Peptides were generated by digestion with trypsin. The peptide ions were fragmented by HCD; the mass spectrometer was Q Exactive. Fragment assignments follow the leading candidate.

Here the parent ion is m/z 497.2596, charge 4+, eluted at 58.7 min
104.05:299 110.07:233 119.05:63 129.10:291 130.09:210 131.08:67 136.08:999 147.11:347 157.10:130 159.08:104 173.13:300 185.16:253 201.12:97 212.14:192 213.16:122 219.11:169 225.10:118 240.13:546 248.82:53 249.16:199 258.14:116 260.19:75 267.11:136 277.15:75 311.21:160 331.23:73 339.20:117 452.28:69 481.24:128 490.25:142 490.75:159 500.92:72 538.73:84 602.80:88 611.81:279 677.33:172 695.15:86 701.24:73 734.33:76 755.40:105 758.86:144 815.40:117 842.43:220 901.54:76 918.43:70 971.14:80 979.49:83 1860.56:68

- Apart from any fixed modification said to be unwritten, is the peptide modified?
  No reportable modification.

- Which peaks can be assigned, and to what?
  y1 +K (147.11); y2 +L (260.19); y3 +A (331.23); y7 (755.40); y8 +S (842.43); y9 +H (979.49); y9²⁺ (490.25); y12²⁺ +GSV (611.81); y13²⁺ +M (677.33); y14²⁺ +Y (758.86); y15²⁺ +I (815.40); b2 +VG (157.10); b3 +T (258.14); y1-NH3 (130.09); y4-NH3²⁺ (201.12); y9-H2O²⁺ (481.24); y12-H2O²⁺ (602.80); b3-H2O (240.13); b4-H2O (339.20); b5-H2O (452.28); a2 (129.10); internal-GT-CO (131.08); internal-GT (159.08); internal-VI-CO (185.16); internal-VI (213.16); internal-HS (225.10); internal-IY-CO (249.16); internal-IY (277.15); imm. M (104.05); imm. H (110.07); imm. Y (136.08); y9²⁺+i (490.75)

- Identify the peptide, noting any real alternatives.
  * VGTVIYMGSVHSHEASALK (almost certain, 99%)

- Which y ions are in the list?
  y1, y2, y3, y7, y8, y9, y12, y13, y14 and y15.